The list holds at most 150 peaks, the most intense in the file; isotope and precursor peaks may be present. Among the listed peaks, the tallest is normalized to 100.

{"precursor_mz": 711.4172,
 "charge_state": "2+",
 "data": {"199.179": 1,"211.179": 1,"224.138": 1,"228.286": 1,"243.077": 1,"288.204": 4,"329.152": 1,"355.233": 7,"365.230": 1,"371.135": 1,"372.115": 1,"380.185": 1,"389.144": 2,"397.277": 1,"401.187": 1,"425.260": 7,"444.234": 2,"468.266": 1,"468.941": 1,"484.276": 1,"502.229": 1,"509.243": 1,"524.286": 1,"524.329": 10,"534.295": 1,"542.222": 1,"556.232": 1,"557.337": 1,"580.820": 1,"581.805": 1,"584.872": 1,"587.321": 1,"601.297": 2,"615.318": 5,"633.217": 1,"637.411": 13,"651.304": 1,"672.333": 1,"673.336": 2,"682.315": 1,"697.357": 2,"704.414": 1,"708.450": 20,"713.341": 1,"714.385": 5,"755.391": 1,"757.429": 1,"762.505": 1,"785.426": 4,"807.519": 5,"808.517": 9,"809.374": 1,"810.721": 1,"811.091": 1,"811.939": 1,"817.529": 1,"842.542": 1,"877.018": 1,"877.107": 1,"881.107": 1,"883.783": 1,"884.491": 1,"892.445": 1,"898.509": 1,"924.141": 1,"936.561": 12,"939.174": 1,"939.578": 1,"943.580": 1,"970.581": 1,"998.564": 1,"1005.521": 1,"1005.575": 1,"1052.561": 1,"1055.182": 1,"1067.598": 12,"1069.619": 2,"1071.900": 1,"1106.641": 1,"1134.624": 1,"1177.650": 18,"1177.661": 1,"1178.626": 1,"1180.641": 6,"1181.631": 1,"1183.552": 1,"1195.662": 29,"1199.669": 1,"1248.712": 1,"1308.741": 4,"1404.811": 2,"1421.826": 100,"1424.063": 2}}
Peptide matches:
  LIQMEVALVHIR (prob. 0.99)
Precursor error: -1.8 ppm; Matched intensity: 77%; Bond coverage: 10 of 11; Species: Mus musculus; Observed mass: 1420.820 Da; Order not shown by the fragments: I11-R12
Ion assignments:
ion	m/z
a2	199.18
y2	288.20
b3	355.23
y3	425.26
b4-H2O	468.27
int IQME	502.23
y4	524.33
a5	587.32
b5	615.32
y5	637.41
b6-NH3	697.36
y6	708.45
b6	714.39
a7	757.43
b7	785.43
y7	807.52
b8	898.51
y8	936.56
y9	1067.60
a10	1106.64
b10	1134.62
y10-H2O	1177.65
y10-NH3	1178.63
y10	1195.66
y11	1308.74
parent	1421.83

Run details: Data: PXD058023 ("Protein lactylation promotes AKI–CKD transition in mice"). Sampled organism(s): Mus musculus. Sample details: material: kidney. Digestion: trypsin. Note that the instrument was timsTOF Pro. The peak lists were processed by MaxQuant, which moves fragments of known charge to their 1+ m/z.